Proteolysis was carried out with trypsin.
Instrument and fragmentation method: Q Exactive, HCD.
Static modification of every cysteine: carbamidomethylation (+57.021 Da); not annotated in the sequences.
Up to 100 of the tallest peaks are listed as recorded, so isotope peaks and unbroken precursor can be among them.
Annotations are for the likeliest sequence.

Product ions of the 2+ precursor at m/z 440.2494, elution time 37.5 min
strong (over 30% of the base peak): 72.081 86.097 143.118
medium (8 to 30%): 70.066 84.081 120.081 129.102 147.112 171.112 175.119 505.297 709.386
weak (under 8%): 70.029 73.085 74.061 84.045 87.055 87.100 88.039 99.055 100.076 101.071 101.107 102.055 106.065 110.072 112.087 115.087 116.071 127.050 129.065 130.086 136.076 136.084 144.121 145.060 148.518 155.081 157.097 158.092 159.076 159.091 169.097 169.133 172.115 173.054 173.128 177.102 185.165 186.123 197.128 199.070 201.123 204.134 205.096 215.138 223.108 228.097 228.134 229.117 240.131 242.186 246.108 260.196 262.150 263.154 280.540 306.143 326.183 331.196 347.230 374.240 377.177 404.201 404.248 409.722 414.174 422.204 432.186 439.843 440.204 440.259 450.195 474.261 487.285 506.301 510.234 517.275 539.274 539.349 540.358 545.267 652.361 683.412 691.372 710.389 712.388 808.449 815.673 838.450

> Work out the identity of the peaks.
y_1 +K at 147.11 | y_2 +L at 260.20 | y_3 +S at 347.23 | y_4 +G at 404.25 | y_5 +T at 505.30 | y_6 +F at 652.36 | y_7 +G at 709.39 | y_8 +V at 808.45 | b_2 +AV at 171.11 | b_3 +G at 228.13 | y_1-H2O at 129.10 | y_1-NH3 at 130.09 | y_2-H2O at 242.19 | y_5-H2O at 487.29 | y_7-H2O at 691.37 | a_2 at 143.12 | int. GS-H2O at 127.05 | int. GS at 145.06 | int. VG at 157.10 | int. TG at 159.08 | int. SL-CO at 173.13 | int. GF-CO at 177.10 | int. SL at 201.12 | int. GF at 205.10 | int. TGS-H2O at 228.10 | int. TGS at 246.11 | int. GFT at 306.14 | V immonium at 72.08 | T immonium at 74.06 | K-NH3 immonium at 84.08 | L/I immonium at 86.10 | K immonium at 101.11 | F immonium at 120.08 | V immonium iso1 at 73.09 | L/I immonium iso1 at 87.10 | a_2 iso1 at 144.12 | b_2 iso1 at 172.12 | y_5 iso1 at 506.30 | y_7 iso1 at 710.39

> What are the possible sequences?
#1 AVGFTGSLK, probability 0.99

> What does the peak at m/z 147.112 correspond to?
The ion observed at m/z 147.112 is y_1. It represents the last residue (K), charge 1+.

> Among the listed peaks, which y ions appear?
y1, y2, y3, y4, y5, y6, y7 and y8.

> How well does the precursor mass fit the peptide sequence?
Using the theoretical m/z of 440.2504, one obtains an error of -2.2 ppm.